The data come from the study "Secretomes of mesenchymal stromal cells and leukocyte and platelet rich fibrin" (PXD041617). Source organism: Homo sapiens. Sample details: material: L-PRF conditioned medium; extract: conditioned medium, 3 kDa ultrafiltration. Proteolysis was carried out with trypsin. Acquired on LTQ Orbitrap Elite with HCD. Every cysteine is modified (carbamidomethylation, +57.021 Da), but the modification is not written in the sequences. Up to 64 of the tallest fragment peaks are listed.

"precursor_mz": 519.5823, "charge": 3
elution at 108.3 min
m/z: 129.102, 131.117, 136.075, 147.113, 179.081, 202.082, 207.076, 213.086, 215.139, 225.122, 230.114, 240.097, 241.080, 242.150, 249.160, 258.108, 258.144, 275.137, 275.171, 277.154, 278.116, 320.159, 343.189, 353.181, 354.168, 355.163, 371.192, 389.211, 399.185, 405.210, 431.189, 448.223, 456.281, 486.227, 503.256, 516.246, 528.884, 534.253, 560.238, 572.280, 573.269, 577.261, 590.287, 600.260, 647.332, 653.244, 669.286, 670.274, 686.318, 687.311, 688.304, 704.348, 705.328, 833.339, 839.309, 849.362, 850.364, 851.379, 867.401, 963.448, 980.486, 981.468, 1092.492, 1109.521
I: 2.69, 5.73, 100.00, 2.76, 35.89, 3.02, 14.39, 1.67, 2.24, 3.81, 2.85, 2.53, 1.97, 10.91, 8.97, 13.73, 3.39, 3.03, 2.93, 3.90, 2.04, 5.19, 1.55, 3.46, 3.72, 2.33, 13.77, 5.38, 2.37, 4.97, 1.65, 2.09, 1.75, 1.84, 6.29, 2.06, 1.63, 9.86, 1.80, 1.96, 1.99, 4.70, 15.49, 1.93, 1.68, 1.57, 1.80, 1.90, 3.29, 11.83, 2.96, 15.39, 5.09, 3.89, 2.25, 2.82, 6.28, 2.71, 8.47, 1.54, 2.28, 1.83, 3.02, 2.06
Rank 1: [+43.0058]-YLQEIYNSNNQK - fairly high
PTMs: carbamylation on the N-terminus | Calculated monoisotopic mass: 1555.7267 Da | Share of listed intensity explained: 79% | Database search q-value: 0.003 | Organism: Homo sapiens | Neutral mass: 1555.725 Da | Stretches of unproven order: Y6-N7
Fragment annotation: 147.113 is y1, 275.171 is y2, 389.211 is y3, 503.256 is y4, 590.287 is y5, 867.401 is y7, 980.486 is y8, 1109.521 is y9, 207.076 is b1, 320.159 is b2, 448.223 is b3, 577.261 is b4, 129.102 is y1-H2O, 258.144 is y2-NH3, 486.227 is y4-NH3, 572.280 is y5-H2O, 686.318 is y6-H2O, 687.311 is y6-NH3, 850.364 is y7-NH3, 963.448 is y8-NH3, 1092.492 is y9-NH3, 431.189 is b3-NH3, 560.238 is b4-NH3, 179.081 is a1, 202.082 is NS internal, 230.114 is QE-CO internal, 240.097 is QE-H2O internal, 242.150 is LQ internal, 249.160 is IY-CO internal, 258.108 is QE internal, 277.154 is IY internal, 278.116 is YN internal, 353.181 is LQE-H2O internal, 371.192 is LQE internal, 534.253 is QEIY internal, 136.075 is imm. Y